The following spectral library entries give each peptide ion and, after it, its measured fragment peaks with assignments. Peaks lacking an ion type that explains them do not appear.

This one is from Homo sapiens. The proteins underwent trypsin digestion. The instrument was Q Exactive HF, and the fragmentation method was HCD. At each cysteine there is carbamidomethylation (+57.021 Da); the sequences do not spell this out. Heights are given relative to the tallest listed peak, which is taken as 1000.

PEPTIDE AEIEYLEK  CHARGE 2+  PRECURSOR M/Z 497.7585
[
129.103; 173 "y1-H2O"
130.086; 111 "y1-NH3"
136.076; 180 "imm Y"
147.113; 168 "y1"
173.092; 1000 "a2"
201.087; 585 "b2"
215.139; 225 "internal EI-CO"
225.123; 58 "internal EI-H2O"
243.134; 425 "internal EI"
258.145; 337 "y2-H2O"
265.119; 94 "internal EY-CO"
276.155; 344 "y2"
293.112; 179 "internal EY"
314.171; 21 "b3"
354.166; 50 "internal EIE-H2O"
372.179; 41 "internal EIE"
388.186; 86 "internal IEY-H2O"
389.239; 299 "y3"
406.197; 413 "internal IEY"
519.281; 54 "internal IEYL"
535.237; 68 "internal EIEY"
552.302; 416 "y4"
663.335; 132 "y5-H2O"
681.345; 385 "y5"
794.428; 521 "y6"
905.457; 39 "y7-H2O"
923.465; 59 "y7"
]
How sure: 0.99

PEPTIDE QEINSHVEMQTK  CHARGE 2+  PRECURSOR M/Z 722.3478
[
129.102; 564 "y1-H2O"
130.086; 365 "y1-NH3"
147.113; 621 "y1"
228.135; 206 "internal IN"
230.114; 676 "a2"
230.150; 251 "y2-H2O"
240.098; 603 "b2-H2O"
241.083; 276 "b2-NH3"
248.160; 1000 "y2"
258.109; 974 "b2"
358.209; 228 "y3-H2O"
359.192; 363 "y3-NH3"
371.192; 199 "b3"
376.219; 210 "y3"
460.217; 196 "b8-H2O++"
467.228; 201 "b4-H2O"
507.259; 674 "y4"
618.294; 216 "y5-H2O"
636.303; 779 "y5"
691.314; 202 "b6-H2O"
692.304; 448 "b6-NH3"
713.339; 391 "parent-H2O++"
713.843; 591 "parent-NH3++"
735.371; 903 "y6"
791.372; 344 "b7-NH3"
872.433; 629 "y7"
920.413; 726 "b8-NH3"
959.466; 564 "y8"
1051.449; 326 "b9-NH3"
1073.505; 769 "y9"
1186.592; 471 "y10"
]
How sure: 0.99

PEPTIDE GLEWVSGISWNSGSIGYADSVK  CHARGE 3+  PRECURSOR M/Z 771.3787
[
129.102; 107 "y1-H2O"
130.087; 76 "y1-NH3"
136.076; 166 "imm Y"
143.118; 460 "a2"
147.113; 133 "y1"
159.092; 662 "imm W"
171.113; 437 "b2"
187.108; 78 "internal VS"
246.124; 166 "internal SW-CO"
246.180; 82 "y2"
258.145; 77 "internal SGI"
274.120; 225 "internal SW"
300.155; 215 "b3"
316.129; 109 "internal EW"
333.215; 209 "y3"
345.177; 89 "internal SGIS"
448.242; 143 "y4"
458.242; 92 "a4"
486.234; 175 "b4"
519.278; 211 "y5"
557.307; 82 "a5"
585.304; 131 "b5"
682.340; 211 "y6"
739.362; 1000 "y7"
842.446; 75 "b8"
852.447; 253 "y8"
939.479; 162 "y9"
996.501; 349 "y10"
1083.531; 301 "y11"
1180.549; 115 "y12-NH3"
1197.573; 250 "y12"
]
How sure: 0.99

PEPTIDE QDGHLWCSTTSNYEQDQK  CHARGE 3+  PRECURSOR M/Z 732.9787
[
129.102; 430 "y1-H2O"
130.086; 227 "y1-NH3"
133.043; 332 "imm C(cam)"
136.076; 443 "imm Y"
147.113; 342 "y1"
159.092; 456 "imm W"
202.082; 235 "internal SN"
244.092; 243 "b2"
257.161; 381 "y2-H2O"
258.144; 844 "y2-NH3"
275.171; 663 "y2"
390.198; 481 "y3"
420.161; 328 "b4-H2O"
421.145; 587 "b4-NH3"
438.177; 246 "b4"
501.234; 325 "y4-NH3"
518.257; 556 "y4"
533.247; 459 "b5-H2O"
534.230; 750 "b5-NH3"
551.258; 458 "b5"
629.290; 227 "y5-H2O"
647.300; 826 "y5"
720.313; 503 "b6-NH3"
737.339; 548 "b6"
810.363; 792 "y6"
880.340; 418 "b7-NH3"
897.367; 280 "b7"
924.404; 681 "y7"
1011.436; 1000 "y8"
1112.486; 583 "y9"
]
How sure: 0.99

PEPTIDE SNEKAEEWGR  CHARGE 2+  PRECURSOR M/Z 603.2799
[
158.093; 40 "y1-NH3"
159.092; 43 "imm W"
174.088; 37 "a2"
175.119; 127 "y1"
185.056; 117 "b2-NH3"
202.082; 347 "b2"
215.115; 26 "y2-NH3"
232.140; 75 "y2"
314.098; 74 "b3-NH3"
329.181; 44 "internal EKA"
330.130; 26 "internal AEE"
331.125; 95 "b3"
401.192; 46 "y3-NH3"
418.219; 223 "y3"
438.221; 74 "y7++"
493.737; 32 "y8-H2O++"
502.742; 32 "y8++"
512.243; 36 "b5-H2O"
530.258; 67 "b5"
547.261; 195 "y4"
559.762; 29 "y9++"
658.292; 40 "y5-H2O"
676.305; 360 "y5"
747.341; 1000 "y6"
858.404; 28 "y7-NH3"
875.436; 319 "y7"
986.466; 42 "y8-H2O"
1004.479; 181 "y8"
]
How sure: 0.99